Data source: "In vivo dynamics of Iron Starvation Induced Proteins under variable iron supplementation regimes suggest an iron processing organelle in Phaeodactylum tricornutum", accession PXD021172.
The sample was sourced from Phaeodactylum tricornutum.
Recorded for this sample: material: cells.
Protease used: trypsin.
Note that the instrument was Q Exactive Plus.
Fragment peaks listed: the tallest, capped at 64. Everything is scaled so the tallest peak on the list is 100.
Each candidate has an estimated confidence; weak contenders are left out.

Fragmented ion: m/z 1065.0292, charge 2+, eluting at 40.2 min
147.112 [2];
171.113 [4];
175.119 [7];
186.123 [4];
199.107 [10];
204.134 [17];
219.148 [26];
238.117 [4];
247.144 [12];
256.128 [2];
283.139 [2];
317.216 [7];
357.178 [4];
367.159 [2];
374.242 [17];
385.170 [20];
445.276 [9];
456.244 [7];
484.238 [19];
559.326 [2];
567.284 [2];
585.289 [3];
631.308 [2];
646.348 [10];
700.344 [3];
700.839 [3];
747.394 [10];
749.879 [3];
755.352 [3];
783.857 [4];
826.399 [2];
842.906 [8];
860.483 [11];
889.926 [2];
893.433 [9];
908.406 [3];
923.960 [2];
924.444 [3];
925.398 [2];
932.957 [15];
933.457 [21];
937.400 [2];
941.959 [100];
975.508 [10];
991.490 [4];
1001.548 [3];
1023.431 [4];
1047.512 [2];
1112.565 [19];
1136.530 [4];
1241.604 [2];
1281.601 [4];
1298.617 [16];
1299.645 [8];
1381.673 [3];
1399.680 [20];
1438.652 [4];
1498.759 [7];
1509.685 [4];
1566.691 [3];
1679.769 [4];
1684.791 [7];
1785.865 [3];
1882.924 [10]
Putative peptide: FVPTGEVTGEHDLTSNAGLGK, 99%
Modifications: none
Error: +0.1 ppm
Matched intensity: 85%
Bond coverage: 18 of 20
Precursor neutral mass: 2128.044 Da
Order not shown by the fragments: T4-E6
Peak annotations:
  147.112 y1
  171.113 internal GL
  186.123 y2-18
  199.107 internal PT
  204.134 y2
  219.148 a2
  238.117 internal PTG-18
  247.144 b2
  256.128 internal PTG
  317.216 y3
  374.242 y4
  385.170 internal PTGE
  445.276 y5
  484.238 internal PTGEV
  559.326 y6
  585.289 internal PTGEVT
  631.308 b6
  646.348 y7
  700.344 y14(2+)
  747.394 y8
  749.879 y15(2+)
  842.906 b16(2+)
  860.483 y9
  893.433 y18(2+)
  932.957 y19-18(2+)
  933.457 y19-17(2+)
  941.959 y19(2+)
  975.508 y10
  991.490 y20(2+)
  1112.565 y11
  1136.530 b11-18
  1241.604 y12
  1281.601 y13-17
  1298.617 y13
  1381.673 y14-18
  1399.680 y14
  1498.759 y15
  1684.791 b16
  1785.865 y18
  1882.924 y19